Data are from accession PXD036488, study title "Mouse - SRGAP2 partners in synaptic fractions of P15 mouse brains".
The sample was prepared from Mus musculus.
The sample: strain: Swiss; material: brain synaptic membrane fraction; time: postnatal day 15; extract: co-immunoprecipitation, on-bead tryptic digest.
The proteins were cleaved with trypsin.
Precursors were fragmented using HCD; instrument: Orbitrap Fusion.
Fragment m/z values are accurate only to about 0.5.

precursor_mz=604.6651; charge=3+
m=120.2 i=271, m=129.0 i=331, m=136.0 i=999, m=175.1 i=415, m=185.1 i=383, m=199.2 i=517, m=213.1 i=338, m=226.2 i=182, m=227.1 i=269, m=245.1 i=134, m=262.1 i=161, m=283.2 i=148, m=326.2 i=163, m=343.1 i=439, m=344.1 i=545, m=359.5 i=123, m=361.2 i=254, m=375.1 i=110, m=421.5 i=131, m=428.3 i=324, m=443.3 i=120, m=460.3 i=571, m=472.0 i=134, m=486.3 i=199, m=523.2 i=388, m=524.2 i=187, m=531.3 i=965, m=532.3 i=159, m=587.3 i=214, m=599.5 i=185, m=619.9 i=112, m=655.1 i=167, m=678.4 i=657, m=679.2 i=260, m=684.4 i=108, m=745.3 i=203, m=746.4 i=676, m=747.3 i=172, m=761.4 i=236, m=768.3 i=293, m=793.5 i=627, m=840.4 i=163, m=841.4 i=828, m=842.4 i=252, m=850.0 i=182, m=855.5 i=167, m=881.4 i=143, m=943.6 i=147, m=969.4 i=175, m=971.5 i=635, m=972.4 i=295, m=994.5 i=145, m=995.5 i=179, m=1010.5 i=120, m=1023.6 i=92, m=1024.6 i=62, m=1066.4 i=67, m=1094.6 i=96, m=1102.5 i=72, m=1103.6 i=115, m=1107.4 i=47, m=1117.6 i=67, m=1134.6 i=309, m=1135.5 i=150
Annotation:
175.1  y1 +R
262.1  y2 +S
361.2  y3 +V
460.3  y4 +V
531.3  y5 +A
678.4  y6 +F
841.4  y7 +Y
421.5  y7(2+)
969.4  y8 +Q
1066.4  y9 +P
793.5  y13(2+)
850.0  y14(2+) +I
227.1  b2 +II
746.4  b6
971.5  b8 +PQ
486.3  b8(2+)
1134.6  b9 +Y
343.1  y3-18
344.1  y3-17
1117.6  b9-17
199.2  a2
136.0  Imm-Y
532.3  y5 13C
679.2  y6 13C
747.3  b6 13C
842.4  y7 13C
972.4  b8 13C
1135.5  b9 13C
Interpretation: IITRDFPQYFAVVSR
Reliability: near certain
PTMs: none
Formula: C85H130N22O22
Error: +0.3 ppm
Intensity explained: 63%
Cleavages seen: 11 of 14
Taxon: Mus musculus